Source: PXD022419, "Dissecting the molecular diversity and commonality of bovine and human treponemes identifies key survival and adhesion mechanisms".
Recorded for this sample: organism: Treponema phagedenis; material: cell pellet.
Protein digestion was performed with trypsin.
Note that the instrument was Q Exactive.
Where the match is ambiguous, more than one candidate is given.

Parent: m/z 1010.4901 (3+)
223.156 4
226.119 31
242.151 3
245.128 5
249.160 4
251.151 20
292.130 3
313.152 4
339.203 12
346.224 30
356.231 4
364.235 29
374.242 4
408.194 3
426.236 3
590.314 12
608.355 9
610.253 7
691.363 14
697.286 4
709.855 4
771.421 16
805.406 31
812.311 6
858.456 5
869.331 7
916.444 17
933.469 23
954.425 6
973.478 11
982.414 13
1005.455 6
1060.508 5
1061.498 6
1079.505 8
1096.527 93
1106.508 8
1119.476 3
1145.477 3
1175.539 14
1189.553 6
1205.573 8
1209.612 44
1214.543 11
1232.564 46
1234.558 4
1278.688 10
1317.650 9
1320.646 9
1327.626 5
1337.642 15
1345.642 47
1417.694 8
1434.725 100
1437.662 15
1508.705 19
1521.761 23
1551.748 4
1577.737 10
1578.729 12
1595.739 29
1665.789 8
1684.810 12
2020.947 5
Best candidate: HLIPFYSDSN(deam)GIYSPQIYQNTSEQVK
Assignment confidence: very strong, 98%
Modified residues: deamidation on N10
Elemental formula: C137H201N33O45
Calculated monoisotopic mass: 3028.4454 Da
Mass error: +1.0 ppm
Bonds covered: 19 of 25
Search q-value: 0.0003
Measured neutral mass: 3028.448 Da
Residues whose order the peaks leave open: H1-L2, P4-F5, P15-Q16, S22-E23, Q24-K26
Annotation: 1434.725 y12, 1096.527 y9, 1345.642 b12, 1232.564 b11, 1209.612 y10, 226.119 int(PQ), 805.406 y7, 346.224 b3-H2O, 1595.739 b14, 364.235 b3, 933.469 y8, 1521.761 y13, 251.151 b2, 1508.705 b13, 916.444 y8-NH3, 771.421 b6, 691.363 y6, 1175.539 b10, 1684.810 y14, 590.314 y5, 1578.729 b14-H2O isotope, 339.203 int(PQI), 1214.543 b11-H2O, 973.478 b8, 1577.737 b14-H2O, 608.355 b5, 1320.646 y11-NH3, 1317.650 a12, 1079.505 y9-NH3, 1417.694 y12-NH3, 610.253 int(PFYSD), 1327.626 b12-H2O, 858.456 b7, 1060.508 b9, 245.128 int(PF), 313.152 int(SPQ), 697.286 int(PFYSDS), 374.242 y3, 223.156 a2, 356.231 y3-H2O, 426.236 int(SPQI), 242.151 int(QI), 408.194 int(PFY), 292.130 int(YQ)